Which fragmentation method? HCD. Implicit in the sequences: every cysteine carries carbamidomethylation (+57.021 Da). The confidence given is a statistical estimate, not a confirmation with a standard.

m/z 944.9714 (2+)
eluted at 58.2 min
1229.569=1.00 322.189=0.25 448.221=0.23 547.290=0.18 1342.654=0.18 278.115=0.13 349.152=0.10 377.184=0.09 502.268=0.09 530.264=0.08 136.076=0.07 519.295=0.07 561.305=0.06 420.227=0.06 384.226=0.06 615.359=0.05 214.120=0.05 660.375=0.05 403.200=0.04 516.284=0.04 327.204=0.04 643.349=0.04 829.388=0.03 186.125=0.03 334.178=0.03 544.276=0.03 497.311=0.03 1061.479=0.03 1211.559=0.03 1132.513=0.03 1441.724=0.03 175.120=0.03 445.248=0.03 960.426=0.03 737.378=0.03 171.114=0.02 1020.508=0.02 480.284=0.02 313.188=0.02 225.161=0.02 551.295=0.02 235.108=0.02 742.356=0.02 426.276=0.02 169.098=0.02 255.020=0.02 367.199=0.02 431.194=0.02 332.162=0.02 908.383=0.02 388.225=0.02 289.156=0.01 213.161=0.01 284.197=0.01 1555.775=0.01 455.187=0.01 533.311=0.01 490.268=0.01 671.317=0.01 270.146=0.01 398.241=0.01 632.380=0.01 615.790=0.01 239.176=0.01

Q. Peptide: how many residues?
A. The peptide is 17 residues long.

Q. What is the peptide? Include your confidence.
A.
* VAYNVIPATMSASFDFR (confidence 0.99)

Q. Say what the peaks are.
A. y11 = 1229.569 | y2 = 322.189 | b4 = 448.221 | b5 = 547.290 | y12 = 1342.654 | internal-YN = 278.115 | internal-AYN = 349.152 | internal-YNV = 377.184 | b5-NH3 = 530.264 | Imm-Y = 136.076 | a5 = 519.295 | a4 = 420.227 | internal-NV = 214.120 | b6 = 660.375 | internal-NVI = 327.204 | b6-NH3 = 643.349 | y7 = 829.388 | internal-NV-CO = 186.125 | b3 = 334.178 | y9 = 1061.479 | y11-H2O = 1211.559 | y10 = 1132.513 | y13 = 1441.724 | y1 = 175.120 | y8 = 960.426 | b2 = 171.114 | internal-AY = 235.108 | y6 = 742.356 | internal-PA = 169.098 | b4-NH3 = 431.194 | internal-VI = 213.161 | y14 = 1555.775 | internal-YNVI = 490.268 | y5 = 671.317 | internal-PAT = 270.146 | a6 = 632.380